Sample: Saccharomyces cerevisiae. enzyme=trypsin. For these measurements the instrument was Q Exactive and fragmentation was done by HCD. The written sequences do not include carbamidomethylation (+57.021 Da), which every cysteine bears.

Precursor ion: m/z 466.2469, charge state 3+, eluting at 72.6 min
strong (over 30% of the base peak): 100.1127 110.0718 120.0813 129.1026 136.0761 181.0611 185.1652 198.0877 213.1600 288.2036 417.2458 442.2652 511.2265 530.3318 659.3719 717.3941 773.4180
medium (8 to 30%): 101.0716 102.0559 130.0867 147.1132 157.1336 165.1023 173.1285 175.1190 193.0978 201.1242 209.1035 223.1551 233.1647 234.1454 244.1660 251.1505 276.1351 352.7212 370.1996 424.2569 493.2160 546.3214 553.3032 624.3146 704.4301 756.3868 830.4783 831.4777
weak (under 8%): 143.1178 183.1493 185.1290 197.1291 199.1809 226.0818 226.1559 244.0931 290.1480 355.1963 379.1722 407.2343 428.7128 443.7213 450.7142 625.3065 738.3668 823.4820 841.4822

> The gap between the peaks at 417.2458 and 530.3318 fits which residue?
Here the gap is 113.0860, a match for leucine or isoleucine (L/I) with its residue mass of 113.0841.

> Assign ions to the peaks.
102.0559 imm E, 110.0718 imm H, 175.1190 y1, 209.1035 b2, 288.2036 y2, 379.1722 b4-H2O, 417.2458 y3, 493.2160 b5-H2O, 511.2265 b5, 530.3318 y4, 624.3146 b6, 659.3719 y5, 756.3868 y6-NH3, 773.4180 y6

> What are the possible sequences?
HASTNINELEIR
Reliability: firm

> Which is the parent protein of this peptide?
Carbamoyl phosphate synthase arginine-specific large chain (CPA2, P03965), residues 523 to 534.

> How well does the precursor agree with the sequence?
From the calculated m/z, 466.2442, an error of +5.9 ppm follows.